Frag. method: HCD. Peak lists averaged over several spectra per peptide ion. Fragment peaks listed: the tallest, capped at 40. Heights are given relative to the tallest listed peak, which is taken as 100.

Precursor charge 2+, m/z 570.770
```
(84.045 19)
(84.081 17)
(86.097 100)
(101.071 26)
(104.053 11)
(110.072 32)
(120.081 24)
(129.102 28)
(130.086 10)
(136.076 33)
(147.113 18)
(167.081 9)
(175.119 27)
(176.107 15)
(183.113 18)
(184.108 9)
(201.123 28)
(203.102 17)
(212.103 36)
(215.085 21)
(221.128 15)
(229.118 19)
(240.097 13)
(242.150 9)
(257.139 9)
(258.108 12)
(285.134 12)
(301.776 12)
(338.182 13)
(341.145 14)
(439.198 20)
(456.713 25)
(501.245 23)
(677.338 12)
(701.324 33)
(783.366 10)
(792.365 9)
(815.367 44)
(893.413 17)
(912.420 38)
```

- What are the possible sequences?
  LDPNEAYYR (prob. 0.99)

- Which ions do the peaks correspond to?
  y1+ (175.119), y2+ (338.182), y3+ (501.245), y5+ (701.324), y6+ (815.367), y7+ (912.420), y7++ (456.713), b2+ (229.118), a2+ (201.123), int(PN-CO) (184.108), int(PN) (212.103), int(PNE) (341.145), imm(E-H2O) (84.045), imm(L/I) (86.097), imm(Y) (136.076)

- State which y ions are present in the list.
  y1, y2, y3, y5, y6 and y7.